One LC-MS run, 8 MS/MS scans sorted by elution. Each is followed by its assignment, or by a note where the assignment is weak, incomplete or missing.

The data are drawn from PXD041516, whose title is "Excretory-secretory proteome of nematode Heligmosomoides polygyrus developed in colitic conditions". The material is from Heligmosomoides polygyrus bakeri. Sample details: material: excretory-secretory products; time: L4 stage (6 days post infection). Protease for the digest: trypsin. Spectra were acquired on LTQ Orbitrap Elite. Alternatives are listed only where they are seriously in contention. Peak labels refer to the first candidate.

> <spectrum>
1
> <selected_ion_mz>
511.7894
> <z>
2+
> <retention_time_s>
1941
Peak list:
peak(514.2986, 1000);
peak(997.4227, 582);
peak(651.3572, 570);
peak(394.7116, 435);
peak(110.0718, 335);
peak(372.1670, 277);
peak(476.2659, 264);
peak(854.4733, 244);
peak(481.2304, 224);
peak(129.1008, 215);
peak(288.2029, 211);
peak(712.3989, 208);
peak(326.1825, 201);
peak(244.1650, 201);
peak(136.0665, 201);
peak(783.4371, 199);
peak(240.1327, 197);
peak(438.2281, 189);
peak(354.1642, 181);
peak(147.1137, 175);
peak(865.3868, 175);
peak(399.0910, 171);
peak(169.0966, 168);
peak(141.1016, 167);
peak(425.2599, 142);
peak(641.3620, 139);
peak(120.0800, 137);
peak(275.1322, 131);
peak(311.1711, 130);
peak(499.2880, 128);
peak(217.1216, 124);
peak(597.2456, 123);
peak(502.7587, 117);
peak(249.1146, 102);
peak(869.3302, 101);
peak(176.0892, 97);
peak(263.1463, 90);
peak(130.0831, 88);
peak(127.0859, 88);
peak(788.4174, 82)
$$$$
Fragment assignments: 147.1137 [y1 +K], 244.1650 [y2 +P], 499.2880 [y5 +PSA], 641.3620 [y7 +AA], 712.3989 [y8 +A], 783.4371 [y9 +A], 854.4733 [y10 +A], 476.2659 [y11 2+ +P], 169.0966 [b2 +AP], 240.1327 [b3 +A], 311.1711 [b4 +A], 129.1008 [y1-H2O], 141.1016 [a2]
Likeliest peptide: APAAAAAPSAPK (0.90)
Modified residues: none
Calculated mass: 1021.5556 Da
Bonds covered: 8 of 11
Observed mass: 1021.564 Da

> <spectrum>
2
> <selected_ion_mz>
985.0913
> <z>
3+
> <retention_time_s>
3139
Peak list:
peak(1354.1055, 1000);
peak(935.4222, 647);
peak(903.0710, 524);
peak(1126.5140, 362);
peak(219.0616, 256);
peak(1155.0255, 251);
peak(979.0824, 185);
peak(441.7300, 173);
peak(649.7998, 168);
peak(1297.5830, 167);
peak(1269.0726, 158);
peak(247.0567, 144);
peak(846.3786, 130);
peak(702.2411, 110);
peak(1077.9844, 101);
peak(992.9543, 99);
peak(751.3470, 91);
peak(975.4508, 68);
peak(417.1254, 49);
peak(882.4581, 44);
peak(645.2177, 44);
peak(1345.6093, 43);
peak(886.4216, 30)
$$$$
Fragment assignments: 882.4581 [y9], 441.7300 [y9 2+], 649.7998 [y13 2+], 992.9543 [y20 2+], 1077.9844 [y22 2+ +P(ox)G], 1126.5140 [y23 2+ +P], 1155.0255 [y24 2+ +G], 1269.0726 [y26 2+ +PM], 1297.5830 [y27 2+ +G], 1354.1055 [y28 2+ +P(ox)], 903.0710 [y28 3+], 247.0567 [b2 +C(mmts)P], 417.1254 [b4 +P(ox)G], 645.2177 [b6 +PM], 702.2411 [b7 +G], 935.4222 [y19-H2O 2+], 219.0616 [a2], 979.0824 [p-H2O 3+]
Likeliest peptide: C(mmts)PP(ox)GPMGPP(ox)GPP(ox)GPQGHPGM(ox)DGRP(ox)GGP(ox)GPR (0.20) / C(mmts)PP(ox)GPMGPP(ox)GP(ox)PGPQGHP(ox)GMDGRP(ox)GGP(ox)GPR (0.10)
These differ only in where the modification sits.
Observed mass: 2952.252 Da

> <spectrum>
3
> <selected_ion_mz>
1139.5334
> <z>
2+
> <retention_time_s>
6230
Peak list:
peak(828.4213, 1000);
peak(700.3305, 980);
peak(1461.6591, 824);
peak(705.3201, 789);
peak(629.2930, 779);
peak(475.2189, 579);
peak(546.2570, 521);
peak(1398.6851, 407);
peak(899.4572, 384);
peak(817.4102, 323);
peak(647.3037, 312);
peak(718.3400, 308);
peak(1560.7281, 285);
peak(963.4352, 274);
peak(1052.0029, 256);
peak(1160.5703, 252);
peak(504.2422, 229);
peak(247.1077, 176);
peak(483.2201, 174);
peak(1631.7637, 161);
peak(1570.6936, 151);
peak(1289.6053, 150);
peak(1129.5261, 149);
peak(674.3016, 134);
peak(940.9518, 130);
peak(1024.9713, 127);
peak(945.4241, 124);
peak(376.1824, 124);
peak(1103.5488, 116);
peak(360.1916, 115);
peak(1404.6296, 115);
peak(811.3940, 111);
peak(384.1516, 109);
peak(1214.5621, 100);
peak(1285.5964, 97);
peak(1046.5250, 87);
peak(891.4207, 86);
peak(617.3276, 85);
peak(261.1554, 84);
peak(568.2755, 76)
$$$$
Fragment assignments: 261.1554 [y2 +NK], 376.1824 [y3 +D], 504.2422 [y4 +Q], 617.3276 [y5 +I], 828.4213 [y7 +PN], 899.4572 [y8 +A], 1046.5250 [y9 +F], 1103.5488 [y10 +G], 1160.5703 [y11 +G], 1289.6053 [y12 +E], 1404.6296 [y13 +D], 1461.6591 [y14 +G], 1560.7281 [y15 +V], 1631.7637 [y16 +A], 247.1077 [b2 +(+26)-YG], 360.1916 [b3 +L], 475.2189 [b4 +D], 546.2570 [b5 +A], 647.3037 [b6 +T], 718.3400 [b7 +A], 817.4102 [b8 +V], 811.3940 [y7-NH3], 629.2930 [b6-H2O], 700.3305 [b7-H2O], 568.2755 [int. PNIQD]
Likeliest peptide: (+26)-YGLDATAVGDEGGFAPNIQDNK (0.90)
Modified residues: an acetaldehyde adduct on the N-terminus
Calculated mass: 2277.0550 Da
Bonds covered: 18 of 21
Observed mass: 2277.052 Da

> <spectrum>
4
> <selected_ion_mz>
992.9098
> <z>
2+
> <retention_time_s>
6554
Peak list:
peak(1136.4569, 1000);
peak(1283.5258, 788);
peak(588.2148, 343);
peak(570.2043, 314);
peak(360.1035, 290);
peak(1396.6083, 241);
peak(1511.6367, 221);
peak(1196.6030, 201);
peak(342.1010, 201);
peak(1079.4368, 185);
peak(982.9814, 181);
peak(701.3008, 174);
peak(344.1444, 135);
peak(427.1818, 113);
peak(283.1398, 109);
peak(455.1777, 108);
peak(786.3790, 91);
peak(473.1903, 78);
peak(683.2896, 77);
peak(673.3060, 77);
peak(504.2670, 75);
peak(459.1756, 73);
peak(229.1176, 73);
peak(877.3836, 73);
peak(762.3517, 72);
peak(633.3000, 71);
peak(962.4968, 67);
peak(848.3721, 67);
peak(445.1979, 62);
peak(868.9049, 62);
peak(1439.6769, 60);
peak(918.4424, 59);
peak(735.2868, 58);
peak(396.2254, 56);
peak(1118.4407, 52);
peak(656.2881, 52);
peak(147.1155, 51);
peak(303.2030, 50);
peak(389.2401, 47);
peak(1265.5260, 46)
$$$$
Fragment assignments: 147.1155 [y1 +K], 389.2401 [y3 +LE], 504.2670 [y4 +D], 762.3517 [y6 +EE], 877.3836 [y7 +D], 1079.4368 [y9 +SD], 1136.4569 [y10 +G], 1283.5258 [y11 +F], 1396.6083 [y12 +L], 1511.6367 [y13 +D], 360.1035 [b3 +EDD], 473.1903 [b4 +L], 588.2148 [b5 +D], 701.3008 [b6 +L], 848.3721 [b7 +F], 1118.4407 [y10-H2O], 1265.5260 [y11-H2O], 455.1777 [b4-H2O], 570.2043 [b5-H2O], 683.2896 [b6-H2O], 673.3060 [a6], 229.1176 [int. DL], 344.1444 [int. DDL], 459.1756 [int. DDLD]
Likeliest peptide: EDDLDLFGSDDEEDLEK at M+1 (0.99)
Modified residues: none
Calculated mass: 1982.8117 Da
Bonds covered: 11 of 16
Observed mass: 1983.805 Da (M+1 peak)

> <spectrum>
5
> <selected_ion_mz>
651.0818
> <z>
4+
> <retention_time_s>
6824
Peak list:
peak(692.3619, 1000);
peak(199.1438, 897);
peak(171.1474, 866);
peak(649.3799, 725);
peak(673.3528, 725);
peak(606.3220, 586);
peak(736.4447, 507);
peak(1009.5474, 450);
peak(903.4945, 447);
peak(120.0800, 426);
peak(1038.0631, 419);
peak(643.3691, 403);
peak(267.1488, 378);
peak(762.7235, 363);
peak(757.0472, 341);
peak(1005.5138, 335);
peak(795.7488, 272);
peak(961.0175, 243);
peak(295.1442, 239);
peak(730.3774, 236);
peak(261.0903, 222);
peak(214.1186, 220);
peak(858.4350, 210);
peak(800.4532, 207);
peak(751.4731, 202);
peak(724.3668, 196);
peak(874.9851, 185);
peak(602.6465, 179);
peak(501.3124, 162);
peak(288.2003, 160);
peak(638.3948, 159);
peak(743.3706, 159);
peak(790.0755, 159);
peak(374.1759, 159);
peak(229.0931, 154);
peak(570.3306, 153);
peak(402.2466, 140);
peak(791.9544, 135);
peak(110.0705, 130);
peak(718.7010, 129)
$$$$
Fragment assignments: 402.2466 [y4], 501.3124 [y5 +V], 643.3691 [y11 2+], 800.4532 [y14 2+ +QSV], 602.6465 [y16 3+ +GC(mmts)], 199.1438 [b2 +VV], 171.1474 [a2], 110.0705 [imm. H], 120.0800 [imm. F]
Likeliest peptide: VVVNNGPDGC(mmts)QSVFHLHLHVLGGR at M+1 (0.85)
Modified residues: methylthio (MMTS) blocking on C10
Calculated mass: 2599.2900 Da
Bonds covered: 6 of 23
Observed mass: 2600.298 Da (M+1 peak)

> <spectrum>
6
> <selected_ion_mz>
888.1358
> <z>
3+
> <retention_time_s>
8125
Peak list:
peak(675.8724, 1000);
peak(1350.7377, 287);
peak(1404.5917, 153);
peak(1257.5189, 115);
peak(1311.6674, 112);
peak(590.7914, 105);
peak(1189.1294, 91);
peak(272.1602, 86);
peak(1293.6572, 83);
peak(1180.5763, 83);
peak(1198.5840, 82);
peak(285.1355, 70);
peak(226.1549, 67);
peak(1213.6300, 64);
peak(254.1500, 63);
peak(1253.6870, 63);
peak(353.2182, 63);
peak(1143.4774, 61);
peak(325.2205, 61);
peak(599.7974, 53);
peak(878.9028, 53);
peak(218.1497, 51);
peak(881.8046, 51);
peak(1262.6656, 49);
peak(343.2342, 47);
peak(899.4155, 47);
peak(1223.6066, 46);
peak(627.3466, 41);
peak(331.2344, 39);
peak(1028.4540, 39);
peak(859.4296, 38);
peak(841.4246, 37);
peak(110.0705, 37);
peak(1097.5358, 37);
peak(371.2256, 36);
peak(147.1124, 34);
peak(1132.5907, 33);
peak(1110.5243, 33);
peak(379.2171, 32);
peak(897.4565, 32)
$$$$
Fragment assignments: 859.4296 [y8], 1253.6870 [y12], 627.3466 [y12 2+], 1350.7377 [y13 +P], 675.8724 [y13 2+], 897.4565 [b9], 1097.5358 [b11 +AE], 1198.5840 [b12 +T], 599.7974 [b12 2+], 1311.6674 [b13 +I], 841.4246 [y8-H2O], 1180.5763 [b12-H2O], 590.7914 [b12-H2O 2+], 1293.6572 [b13-H2O], 881.8046 [p-H2O 3+], 110.0705 [imm. H]
Likeliest peptide: YNAIHVGAAAETIPPALIEQLAEGGR at M+1 (0.60)
Observed mass: 2661.386 Da (M+1 peak)

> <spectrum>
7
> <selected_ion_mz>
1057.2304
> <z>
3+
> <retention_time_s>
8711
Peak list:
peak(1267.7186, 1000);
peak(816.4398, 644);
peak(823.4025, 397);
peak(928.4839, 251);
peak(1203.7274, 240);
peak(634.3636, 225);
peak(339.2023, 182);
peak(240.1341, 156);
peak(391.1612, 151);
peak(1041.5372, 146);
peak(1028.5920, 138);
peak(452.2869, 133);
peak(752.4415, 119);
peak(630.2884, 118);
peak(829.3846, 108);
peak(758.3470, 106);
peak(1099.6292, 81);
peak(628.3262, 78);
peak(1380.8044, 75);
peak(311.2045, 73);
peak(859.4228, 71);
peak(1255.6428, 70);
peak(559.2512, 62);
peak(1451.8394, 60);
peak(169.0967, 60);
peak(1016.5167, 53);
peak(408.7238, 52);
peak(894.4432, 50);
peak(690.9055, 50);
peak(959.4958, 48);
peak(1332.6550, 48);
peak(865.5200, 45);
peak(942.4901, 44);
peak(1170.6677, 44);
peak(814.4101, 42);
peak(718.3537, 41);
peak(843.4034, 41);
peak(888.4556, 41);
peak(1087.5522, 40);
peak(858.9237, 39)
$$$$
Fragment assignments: 816.4398 [y7], 408.7238 [y7 2+], 1028.5920 [y9 +VL], 1099.6292 [y10 +A], 1170.6677 [y11 +A], 1267.7186 [y12 +P], 634.3636 [y12 2+], 1380.8044 [y13 +L], 690.9055 [y13 2+], 1451.8394 [y14 +A], 391.1612 [b3 +FDQ], 559.2512 [b5 +PA], 630.2884 [b6 +A], 758.3470 [b8 +GA], 829.3846 [b9 +A], 1041.5372 [b11 +VL], 1332.6550 [b13 +YQ], 752.4415 [y7-CH4SO], 865.5200 [y8-CH4SO], 1203.7274 [y12-CH4SO], 169.0967 [int. PA], 240.1341 [int. PAA], 339.2023 [int. PAAV], 452.2869 [int. PAAVL]
Likeliest peptide: FDQPAAGAAVLYQGANAAALPAAVLPLGNM(ox)IR at M+2 (0.70) / FDQPAAGAAVLYQGANAAALPAAVLP(ox)LGNMIR at M+2 (0.15)
These differ only in where the modification sits.
Observed mass: 3168.669 Da (M+2 peak)

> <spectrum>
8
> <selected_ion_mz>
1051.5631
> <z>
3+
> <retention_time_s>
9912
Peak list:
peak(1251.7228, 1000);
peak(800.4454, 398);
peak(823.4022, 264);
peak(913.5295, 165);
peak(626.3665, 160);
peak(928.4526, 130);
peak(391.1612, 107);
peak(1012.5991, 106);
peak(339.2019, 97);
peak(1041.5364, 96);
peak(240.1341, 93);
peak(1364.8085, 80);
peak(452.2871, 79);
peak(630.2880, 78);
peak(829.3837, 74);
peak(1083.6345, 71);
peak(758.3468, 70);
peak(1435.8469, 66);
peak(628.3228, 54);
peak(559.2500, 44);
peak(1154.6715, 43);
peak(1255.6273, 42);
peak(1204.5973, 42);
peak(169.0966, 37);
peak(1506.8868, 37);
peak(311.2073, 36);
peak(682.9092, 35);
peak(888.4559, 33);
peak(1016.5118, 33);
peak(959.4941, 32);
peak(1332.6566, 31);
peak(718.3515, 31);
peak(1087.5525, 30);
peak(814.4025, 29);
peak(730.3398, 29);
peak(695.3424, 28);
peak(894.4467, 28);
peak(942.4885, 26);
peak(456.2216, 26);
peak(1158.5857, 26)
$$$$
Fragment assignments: 800.4454 [y7], 913.5295 [y8 +L], 1012.5991 [y9 +V], 1083.6345 [y10 +A], 1154.6715 [y11 +A], 1251.7228 [y12 +P], 626.3665 [y12 2+], 1364.8085 [y13 +L], 682.9092 [y13 2+], 1435.8469 [y14 +A], 1506.8868 [y15 +A], 391.1612 [b3 +FDQ], 559.2500 [b5 +PA], 630.2880 [b6 +A], 758.3468 [b8 +GA], 829.3837 [b9 +A], 928.4526 [b10 +V], 1041.5364 [b11 +L], 1204.5973 [b12 +Y], 1332.6566 [b13 +Q], 169.0966 [int. PA], 240.1341 [int. PAA], 339.2019 [int. PAAV], 452.2871 [int. PAAVL]
Likeliest peptide: FDQPAAGAAVLYQGANAAALPAAVLPLGNMIR at M+1 (0.99)
Modified residues: none
Calculated mass: 3150.6648 Da
Bonds covered: 18 of 31
Observed mass: 3151.667 Da (M+1 peak)